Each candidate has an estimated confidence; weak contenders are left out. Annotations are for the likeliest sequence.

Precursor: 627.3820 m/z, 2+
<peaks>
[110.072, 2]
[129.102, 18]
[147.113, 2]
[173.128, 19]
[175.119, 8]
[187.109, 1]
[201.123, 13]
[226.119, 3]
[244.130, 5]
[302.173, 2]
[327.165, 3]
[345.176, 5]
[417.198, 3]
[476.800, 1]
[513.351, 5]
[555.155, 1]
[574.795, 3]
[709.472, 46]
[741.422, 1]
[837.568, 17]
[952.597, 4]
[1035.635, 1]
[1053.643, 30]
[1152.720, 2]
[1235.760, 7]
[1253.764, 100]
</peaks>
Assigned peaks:
- y1+, 175.12
- y4+, 513.35
- y6+, 709.47
- y7+, 837.57
- y8+, 952.60
- y8++, 476.80
- y9+, 1053.64
- y10+, 1152.72
- b2+, 201.12
- b3+, 302.17
- b4+, 417.20
- b7+, 741.42
- y9-H2O+, 1035.64
- a2+, 173.13
- parent+, 1253.76
- internal DK, 244.13
- internal TDK-H2O, 327.17
- internal TDK, 345.18
Call: TVTDKPVPIKR (confidence 99%)
Formula: C56H100N16O16
Explained intensity: 88%
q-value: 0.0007
Measured neutral mass: 1252.749 Da
Cleavage: one end was not made by the enzyme
Order not shown by the fragments: P6-V7, P8-K10

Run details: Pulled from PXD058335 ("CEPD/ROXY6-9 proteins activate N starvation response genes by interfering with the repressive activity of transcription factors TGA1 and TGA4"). Source species: Arabidopsis thaliana. The enzyme used for digestion was trypsin. Spectrometer: Q Exactive HF. Multiply charged fragments may be listed at their singly charged m/z, since the data were charge-deconvoluted.